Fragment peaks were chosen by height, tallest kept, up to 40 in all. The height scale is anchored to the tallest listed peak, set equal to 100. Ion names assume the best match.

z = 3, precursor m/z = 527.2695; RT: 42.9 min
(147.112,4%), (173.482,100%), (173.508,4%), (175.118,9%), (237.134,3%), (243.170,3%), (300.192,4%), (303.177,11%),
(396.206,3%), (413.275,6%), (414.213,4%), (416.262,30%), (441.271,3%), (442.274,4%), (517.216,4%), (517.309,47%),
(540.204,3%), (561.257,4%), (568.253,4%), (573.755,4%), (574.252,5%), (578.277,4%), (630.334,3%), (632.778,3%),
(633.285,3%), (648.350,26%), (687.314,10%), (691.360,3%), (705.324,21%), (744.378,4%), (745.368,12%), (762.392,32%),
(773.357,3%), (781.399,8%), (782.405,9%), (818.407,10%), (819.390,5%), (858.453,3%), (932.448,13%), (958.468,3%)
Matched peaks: 175.12 y1, 303.18 y2, 416.26 y3, 517.31 y4, 648.35 y5, 762.39 y6, 705.32 b7, 818.41 b8, 932.45 b9, 630.33 y5-H2O, 744.38 y6-H2O, 745.37 y6-NH3, 858.45 y7-NH3, 687.31 b7-H2O
Possible sequences: {"IKGC(+58.01)TGSLNMTLQR": "confident"}
Mods: carboxymethylation on C4 | Chemical formula: C64H114N20O22S2 | Monoisotopic mass: 1578.7858 Da | Explained intensity: 53% | Bonds covered: 7 of 13 | From protein: PDZ and LIM domain 5 (PDLIM5, A0A8D1KNL1) | Residues: 70-83 | Organism: Sus scrofa | Order taken from the database: I1-S7

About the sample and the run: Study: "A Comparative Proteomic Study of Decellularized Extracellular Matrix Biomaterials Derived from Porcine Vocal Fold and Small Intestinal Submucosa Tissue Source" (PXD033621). Species sampled: Sus scrofa. Recorded for this sample: material: vocal fold; treatment: native (not decellularized). Digestion: trypsin. Run on Orbitrap Fusion.